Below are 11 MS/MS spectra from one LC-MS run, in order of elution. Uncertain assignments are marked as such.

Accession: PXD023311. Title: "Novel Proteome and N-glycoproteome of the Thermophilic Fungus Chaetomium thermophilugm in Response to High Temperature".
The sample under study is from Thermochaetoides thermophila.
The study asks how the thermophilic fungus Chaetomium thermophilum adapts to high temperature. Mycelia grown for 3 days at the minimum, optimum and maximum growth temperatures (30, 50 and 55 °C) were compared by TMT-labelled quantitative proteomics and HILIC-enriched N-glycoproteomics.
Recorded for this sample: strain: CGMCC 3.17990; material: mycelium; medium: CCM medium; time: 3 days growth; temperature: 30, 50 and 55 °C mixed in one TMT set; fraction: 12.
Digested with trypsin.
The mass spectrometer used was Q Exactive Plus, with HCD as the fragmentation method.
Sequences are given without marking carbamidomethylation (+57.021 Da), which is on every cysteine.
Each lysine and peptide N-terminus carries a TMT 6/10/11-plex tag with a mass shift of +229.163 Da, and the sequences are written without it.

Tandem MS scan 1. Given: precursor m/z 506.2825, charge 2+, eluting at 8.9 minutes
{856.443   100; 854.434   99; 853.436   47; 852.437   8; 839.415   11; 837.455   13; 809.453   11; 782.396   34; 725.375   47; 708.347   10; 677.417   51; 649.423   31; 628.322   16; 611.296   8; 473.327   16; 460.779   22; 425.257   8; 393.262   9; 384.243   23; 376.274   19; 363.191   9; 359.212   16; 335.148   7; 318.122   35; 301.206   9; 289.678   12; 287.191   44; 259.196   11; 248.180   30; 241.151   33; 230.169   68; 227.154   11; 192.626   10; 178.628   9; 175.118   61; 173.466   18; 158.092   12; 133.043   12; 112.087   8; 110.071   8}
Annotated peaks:
| m/z | ion |
|---|---|
| 175.118 | y1 +R |
| 335.148 | y2 +C |
| 628.322 | y5 +PPV |
| 725.375 | y6 +P |
| 363.191 | y6²⁺ |
| 287.191 | b1 +G |
| 384.243 | b2 +P |
| 677.417 | b5 +PPV |
| 158.092 | y1-NH3 |
| 318.122 | y2-NH3 |
| 611.296 | y5-NH3 |
| 708.347 | y6-NH3 |
| 259.196 | a1 |
| 649.423 | a5 |
| 112.087 | immonium R-NH3 |
| 133.043 | immonium C(cam) |
| 230.169 | cleaved tag |
Peptide: GPPPVCR
Probability: 95%
Mods: only the fixed ones
Calculated monoisotopic mass: 1010.5534 Da
Species: Chaetomium thermophilum

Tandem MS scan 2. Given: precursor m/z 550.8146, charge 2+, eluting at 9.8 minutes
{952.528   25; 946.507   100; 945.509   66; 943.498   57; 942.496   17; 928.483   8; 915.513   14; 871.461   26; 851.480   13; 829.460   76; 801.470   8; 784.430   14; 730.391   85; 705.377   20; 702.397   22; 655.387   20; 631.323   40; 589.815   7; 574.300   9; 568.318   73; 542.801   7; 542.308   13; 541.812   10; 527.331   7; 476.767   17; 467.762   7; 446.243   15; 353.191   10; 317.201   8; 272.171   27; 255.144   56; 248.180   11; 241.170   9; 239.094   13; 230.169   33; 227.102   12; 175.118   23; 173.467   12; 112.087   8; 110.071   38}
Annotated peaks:
| m/z | ion |
|---|---|
| 175.118 | y1 +R |
| 272.171 | y2 +P |
| 527.331 | y5 +GVV |
| 655.387 | y6 +Q |
| 784.430 | y7 +E |
| 317.201 | b1 +S |
| 446.243 | b2 +E |
| 574.300 | b3 +Q |
| 631.323 | b4 +G |
| 730.391 | b5 +V |
| 829.460 | b6 +V |
| 255.144 | y2-NH3 |
| 702.397 | a5 |
| 541.812 | precursor-H2O²⁺ |
| 112.087 | immonium R-NH3 |
| 230.169 | cleaved tag |
Peptide: SEQGVVPR
Probability: 99%
Mods: only the fixed ones
Calculated monoisotopic mass: 1099.6189 Da
Species: Chaetomium thermophilum

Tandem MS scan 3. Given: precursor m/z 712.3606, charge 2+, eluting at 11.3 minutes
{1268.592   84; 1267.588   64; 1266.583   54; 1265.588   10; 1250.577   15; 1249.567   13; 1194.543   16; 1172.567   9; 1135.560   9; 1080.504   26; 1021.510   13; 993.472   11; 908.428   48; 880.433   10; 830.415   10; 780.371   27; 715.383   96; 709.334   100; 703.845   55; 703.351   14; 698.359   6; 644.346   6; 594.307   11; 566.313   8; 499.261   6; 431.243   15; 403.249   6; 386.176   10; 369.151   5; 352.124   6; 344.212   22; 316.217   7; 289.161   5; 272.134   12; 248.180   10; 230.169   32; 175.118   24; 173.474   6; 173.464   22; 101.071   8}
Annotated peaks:
| m/z | ion |
|---|---|
| 175.118 | y1 +R |
| 289.161 | y2 +N |
| 644.346 | y5 +QLN |
| 715.383 | y6 +A |
| 830.415 | y7 +D |
| 993.472 | y8 +Y |
| 1080.504 | y9 +S |
| 344.212 | b1 +N |
| 431.243 | b2 +S |
| 594.307 | b3 +Y |
| 709.334 | b4 +D |
| 780.371 | b5 +A |
| 908.428 | b6 +Q |
| 1021.510 | b7 +L |
| 1135.560 | b8 +N |
| 272.134 | y2-NH3 |
| 386.176 | y3-NH3 |
| 499.261 | y4-NH3 |
| 698.359 | y6-NH3 |
| 316.217 | a1 |
| 403.249 | a2 |
| 566.313 | a3 |
| 880.433 | a6 |
| 703.351 | precursor-H2O²⁺ |
| 703.845 | precursor-NH3²⁺ |
| 101.071 | immonium Q |
| 230.169 | cleaved tag |
Peptide: NSYDAQLNNR
Probability: 99%
Mods: only the fixed ones
Calculated monoisotopic mass: 1422.7054 Da
Species: Chaetomium thermophilum

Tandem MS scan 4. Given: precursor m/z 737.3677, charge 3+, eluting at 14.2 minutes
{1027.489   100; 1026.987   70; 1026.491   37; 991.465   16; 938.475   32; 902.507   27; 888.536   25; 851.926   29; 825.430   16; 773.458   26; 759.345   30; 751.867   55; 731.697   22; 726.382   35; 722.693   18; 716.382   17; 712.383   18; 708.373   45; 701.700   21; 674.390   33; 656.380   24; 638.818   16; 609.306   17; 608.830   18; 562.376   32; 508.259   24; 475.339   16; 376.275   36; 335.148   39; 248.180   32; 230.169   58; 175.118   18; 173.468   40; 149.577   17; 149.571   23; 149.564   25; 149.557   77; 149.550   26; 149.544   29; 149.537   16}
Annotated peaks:
| m/z | ion |
|---|---|
| 175.118 | y1 +R |
| 335.148 | y2 +C |
| 759.345 | y6 |
| 638.818 | y8²⁺ +CK |
| 751.867 | y10²⁺ +PE |
| 851.926 | y12²⁺ +TV |
| 508.259 | b2 +YD |
| 609.306 | b3 +T |
| 708.373 | b4 +V |
| 726.382 | b8²⁺ |
| 825.430 | b10²⁺ +PT |
| 938.475 | b12²⁺ +PE |
| 731.697 | precursor-NH3³⁺ |
| 230.169 | cleaved tag |
Peptide: YDTVPECKPTPECR
Probability: 99%
Mods: only the fixed ones
Calculated monoisotopic mass: 2209.0913 Da
Species: Chaetomium thermophilum

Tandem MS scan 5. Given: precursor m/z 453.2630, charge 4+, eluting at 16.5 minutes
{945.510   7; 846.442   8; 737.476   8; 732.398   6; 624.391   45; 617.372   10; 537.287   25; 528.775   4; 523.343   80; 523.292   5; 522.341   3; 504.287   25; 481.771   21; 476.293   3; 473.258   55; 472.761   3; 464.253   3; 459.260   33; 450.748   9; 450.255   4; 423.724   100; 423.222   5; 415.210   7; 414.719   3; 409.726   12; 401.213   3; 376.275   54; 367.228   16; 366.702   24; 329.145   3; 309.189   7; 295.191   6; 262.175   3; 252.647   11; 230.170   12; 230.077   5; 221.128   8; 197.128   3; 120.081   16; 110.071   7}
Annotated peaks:
| m/z | ion |
|---|---|
| 376.275 | y1 +K |
| 523.343 | y2 +F |
| 262.175 | y2²⁺ |
| 624.391 | y3 +T |
| 737.476 | y4 +I |
| 367.228 | b1 +H |
| 504.287 | b2 +H |
| 252.647 | b2²⁺ |
| 617.372 | b3 +I |
| 309.189 | b3²⁺ |
| 732.398 | b4 +D |
| 366.702 | b4²⁺ |
| 846.442 | b5 +N |
| 423.724 | b5²⁺ |
| 945.510 | b6 +V |
| 473.258 | b6²⁺ |
| 537.287 | b7²⁺ +Q |
| 414.719 | b5-H2O²⁺ |
| 415.210 | b5-NH3²⁺ |
| 464.253 | b6-H2O²⁺ |
| 528.775 | b7-NH3²⁺ |
| 476.293 | a2 |
| 230.077 | int(DN) |
| 329.145 | int(DNV) |
| 110.071 | immonium H |
| 120.081 | immonium F |
| 230.170 | cleaved tag |
Peptide: HHIDNVQITFK
Probability: 99%
Mods: only the fixed ones
Calculated monoisotopic mass: 1809.0303 Da
Species: Chaetomium thermophilum

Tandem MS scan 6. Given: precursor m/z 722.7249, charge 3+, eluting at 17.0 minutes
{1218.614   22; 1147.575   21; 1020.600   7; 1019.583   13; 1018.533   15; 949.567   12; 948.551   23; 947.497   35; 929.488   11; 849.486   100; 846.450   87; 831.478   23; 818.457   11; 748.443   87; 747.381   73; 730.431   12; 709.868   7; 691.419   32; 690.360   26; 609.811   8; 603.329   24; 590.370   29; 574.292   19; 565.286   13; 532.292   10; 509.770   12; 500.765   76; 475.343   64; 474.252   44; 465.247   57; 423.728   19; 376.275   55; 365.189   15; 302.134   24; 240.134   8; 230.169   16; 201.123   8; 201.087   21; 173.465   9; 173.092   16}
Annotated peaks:
| m/z | ion |
|---|---|
| 376.275 | y1 +K |
| 475.343 | y2 +V |
| 590.370 | y3 +D |
| 691.419 | y4 +T |
| 748.443 | y5 +G |
| 849.486 | y6 +T |
| 948.551 | y7 +V |
| 1019.583 | y8 +A |
| 532.292 | b4 |
| 603.329 | b5 +A |
| 690.360 | b6 +S |
| 747.381 | b7 +G |
| 846.450 | b8 +V |
| 947.497 | b9 +T |
| 1018.533 | b10 +A |
| 1147.575 | b11 +E |
| 1218.614 | b12 +A |
| 730.431 | y5-H2O |
| 831.478 | y6-H2O |
| 929.488 | b9-H2O |
| 818.457 | a8 |
| 173.092 | int(TA) |
| 201.087 | int(AE) |
| 201.123 | int(VT) |
| 302.134 | int(TAE) |
| 230.169 | cleaved tag |
Peptide: ASGSASGVTAEAVTGTDVK
Probability: 99%
Mods: only the fixed ones
Calculated monoisotopic mass: 2165.1581 Da
Species: Chaetomium thermophilum

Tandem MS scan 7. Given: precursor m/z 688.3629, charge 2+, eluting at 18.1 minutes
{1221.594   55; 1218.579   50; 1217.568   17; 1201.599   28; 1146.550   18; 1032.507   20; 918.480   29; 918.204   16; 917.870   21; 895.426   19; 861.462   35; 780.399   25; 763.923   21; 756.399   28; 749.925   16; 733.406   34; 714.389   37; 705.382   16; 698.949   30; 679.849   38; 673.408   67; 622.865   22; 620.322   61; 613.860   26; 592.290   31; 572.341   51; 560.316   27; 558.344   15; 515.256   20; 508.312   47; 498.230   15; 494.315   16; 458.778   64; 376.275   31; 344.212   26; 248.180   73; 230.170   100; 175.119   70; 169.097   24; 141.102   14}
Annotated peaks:
| m/z | ion |
|---|---|
| 175.119 | y1 +R |
| 515.256 | y5 |
| 756.399 | y7 +IQ |
| 1032.507 | y9 +FE |
| 344.212 | b1 +N |
| 620.322 | b3 +FE |
| 733.406 | b4 +I |
| 861.462 | b5 +Q |
| 918.480 | b6 +G |
| 1201.599 | b9 +PAD |
| 498.230 | y5-NH3 |
| 679.849 | precursor-NH3²⁺ |
| 230.170 | cleaved tag |
Peptide: NFEIQGPADR
Probability: 99%
Mods: only the fixed ones
Calculated monoisotopic mass: 1374.7095 Da
Species: Chaetomium thermophilum

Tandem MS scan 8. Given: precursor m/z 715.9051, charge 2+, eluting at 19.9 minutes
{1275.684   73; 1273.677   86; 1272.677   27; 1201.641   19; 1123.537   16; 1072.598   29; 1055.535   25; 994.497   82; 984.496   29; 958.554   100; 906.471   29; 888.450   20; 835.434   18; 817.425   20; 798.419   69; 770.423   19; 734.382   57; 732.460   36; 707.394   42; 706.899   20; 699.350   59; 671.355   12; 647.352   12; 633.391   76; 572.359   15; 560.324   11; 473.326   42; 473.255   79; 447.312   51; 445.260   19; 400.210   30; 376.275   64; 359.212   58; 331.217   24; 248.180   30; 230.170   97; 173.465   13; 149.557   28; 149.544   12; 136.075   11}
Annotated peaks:
| m/z | ion |
|---|---|
| 376.275 | y1 +K |
| 447.312 | y2 +A |
| 633.391 | y3 +W |
| 732.460 | y4 +V |
| 958.554 | y6 +PE |
| 1072.598 | y7 +N |
| 359.212 | b1 +E |
| 473.255 | b2 +N |
| 699.350 | b4 +PE |
| 798.419 | b5 +V |
| 984.496 | b6 +W |
| 1055.535 | b7 +A |
| 331.217 | a1 |
| 445.260 | a2 |
| 671.355 | a4 |
| 770.423 | a5 |
| 706.899 | precursor-H2O²⁺ |
| 707.394 | precursor-NH3²⁺ |
| 230.170 | cleaved tag |
Peptide: ENPEVWAK
Probability: 99%
Mods: only the fixed ones
Calculated monoisotopic mass: 1429.7971 Da
Species: Chaetomium thermophilum

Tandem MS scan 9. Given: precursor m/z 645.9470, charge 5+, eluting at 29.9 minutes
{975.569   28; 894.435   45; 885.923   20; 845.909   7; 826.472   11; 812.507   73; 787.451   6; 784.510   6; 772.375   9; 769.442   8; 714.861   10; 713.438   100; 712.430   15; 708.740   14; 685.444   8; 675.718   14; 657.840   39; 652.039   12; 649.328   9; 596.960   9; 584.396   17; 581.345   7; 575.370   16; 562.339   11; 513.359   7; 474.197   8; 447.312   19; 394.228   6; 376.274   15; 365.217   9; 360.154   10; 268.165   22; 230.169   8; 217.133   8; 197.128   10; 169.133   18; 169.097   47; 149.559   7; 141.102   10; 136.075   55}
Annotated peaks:
| m/z | ion |
|---|---|
| 376.274 | y1 +K |
| 447.312 | y2 +A |
| 575.370 | y3 +Q |
| 712.430 | y4 +H |
| 826.472 | y5 +N |
| 657.840 | y9²⁺ |
| 714.861 | y10²⁺ +N |
| 772.375 | y11²⁺ +D |
| 845.909 | y12²⁺ +F |
| 894.435 | y13²⁺ +P |
| 513.359 | b3 +LLG |
| 584.396 | b4 +A |
| 713.438 | b5 +E |
| 812.507 | b6 +V |
| 975.569 | b7 +Y |
| 649.328 | y9-NH3²⁺ |
| 885.923 | y13-NH3²⁺ |
| 685.444 | a5 |
| 784.510 | a6 |
| 141.102 | int(PA-CO) |
| 169.097 | int(PA) |
| 169.133 | int(PV-CO) |
| 197.128 | int(PV) |
| 268.165 | int(VPA) |
| 360.154 | int(PFD) |
| 365.217 | int(PVPA) |
| 474.197 | int(PFDN) |
| 136.075 | immonium Y |
| 230.169 | cleaved tag |
Peptide: LLGAEVYPVPAVPFDNPNNYNHQAK
Probability: 99%
Mods: only the fixed ones
Calculated monoisotopic mass: 3224.7024 Da
Species: Chaetomium thermophilum

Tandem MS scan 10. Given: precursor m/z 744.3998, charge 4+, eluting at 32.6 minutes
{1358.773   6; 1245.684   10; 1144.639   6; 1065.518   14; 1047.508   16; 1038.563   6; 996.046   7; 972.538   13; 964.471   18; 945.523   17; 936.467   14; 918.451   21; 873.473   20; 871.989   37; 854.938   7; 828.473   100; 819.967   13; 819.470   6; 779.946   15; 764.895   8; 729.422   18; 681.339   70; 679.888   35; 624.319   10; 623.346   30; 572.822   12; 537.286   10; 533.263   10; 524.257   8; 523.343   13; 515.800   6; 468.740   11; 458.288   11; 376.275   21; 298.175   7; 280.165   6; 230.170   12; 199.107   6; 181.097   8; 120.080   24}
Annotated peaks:
| m/z | ion |
|---|---|
| 376.275 | y1 +K |
| 1038.563 | y7 |
| 873.473 | b6 |
| 972.538 | b7 +V |
| 120.080 | immonium F |
| 230.170 | cleaved tag |
Peptide: LAIECGVPVVPGTEDAVGTFEEVK
Probability: 60%

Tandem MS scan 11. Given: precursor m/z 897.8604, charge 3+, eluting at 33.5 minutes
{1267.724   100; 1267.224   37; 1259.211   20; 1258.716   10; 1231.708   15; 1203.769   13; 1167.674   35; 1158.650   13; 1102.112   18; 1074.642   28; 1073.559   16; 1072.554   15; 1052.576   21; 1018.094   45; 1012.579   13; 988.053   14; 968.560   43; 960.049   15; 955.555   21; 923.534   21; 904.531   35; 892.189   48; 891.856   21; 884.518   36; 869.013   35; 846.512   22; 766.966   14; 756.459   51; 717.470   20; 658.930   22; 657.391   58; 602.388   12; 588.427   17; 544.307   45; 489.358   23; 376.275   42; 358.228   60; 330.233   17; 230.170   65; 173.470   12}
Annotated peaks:
| m/z | ion |
|---|---|
| 376.275 | y1 +K |
| 489.358 | y2 +I |
| 588.427 | y3 +V |
| 717.470 | y4 +E |
| 846.512 | y5 +E |
| 1203.769 | y6 +K |
| 602.388 | y6²⁺ |
| 658.930 | y7²⁺ +I |
| 766.966 | y9²⁺ +SE |
| 869.013 | y11²⁺ +GF |
| 904.531 | y12²⁺ +A |
| 968.560 | y13²⁺ +Q |
| 1018.094 | y14²⁺ +V |
| 1074.642 | y15²⁺ +L |
| 1167.674 | y16²⁺ +W |
| 358.228 | b1 +Q |
| 544.307 | b2 +W |
| 657.391 | b3 +L |
| 756.459 | b4 +V |
| 884.518 | b5 +Q |
| 955.555 | b6 +A |
| 1012.579 | b7 +G |
| 923.534 | b12²⁺ |
| 988.053 | b13²⁺ +E |
| 1052.576 | b14²⁺ +E |
| 1102.112 | b15²⁺ +V |
| 1158.650 | b16²⁺ +I |
| 960.049 | y13-NH3²⁺ |
| 330.233 | a1 |
| 891.856 | precursor-H2O³⁺ |
| 892.189 | precursor-NH3³⁺ |
| 230.170 | cleaved tag |
Peptide: QWLVQAGFSEIKEEVIK
Probability: 99%
Mods: only the fixed ones
Calculated monoisotopic mass: 2690.5616 Da
Species: Chaetomium thermophilum